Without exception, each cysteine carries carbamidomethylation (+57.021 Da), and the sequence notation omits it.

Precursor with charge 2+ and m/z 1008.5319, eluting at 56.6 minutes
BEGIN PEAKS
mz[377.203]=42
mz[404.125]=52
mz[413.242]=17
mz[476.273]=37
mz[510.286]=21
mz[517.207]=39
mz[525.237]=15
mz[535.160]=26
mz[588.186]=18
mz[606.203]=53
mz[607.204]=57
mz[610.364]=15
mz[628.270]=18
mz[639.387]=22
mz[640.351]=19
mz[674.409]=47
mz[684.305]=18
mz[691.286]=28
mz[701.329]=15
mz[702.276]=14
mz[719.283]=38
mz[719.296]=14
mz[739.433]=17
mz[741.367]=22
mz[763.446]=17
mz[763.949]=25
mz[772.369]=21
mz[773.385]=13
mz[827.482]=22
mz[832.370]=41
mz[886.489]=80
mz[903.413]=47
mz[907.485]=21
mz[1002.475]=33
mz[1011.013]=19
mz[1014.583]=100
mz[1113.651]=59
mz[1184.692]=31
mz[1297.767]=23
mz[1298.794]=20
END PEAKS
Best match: unknown
Measured neutral mass: 2015.049 Da

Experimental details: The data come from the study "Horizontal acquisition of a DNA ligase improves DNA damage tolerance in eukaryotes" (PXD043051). Species: Adineta vaga. Sample conditions: material: whole animal soluble protein extract. Proteins were subjected to digestion with trypsin. Measured on timsTOF Pro.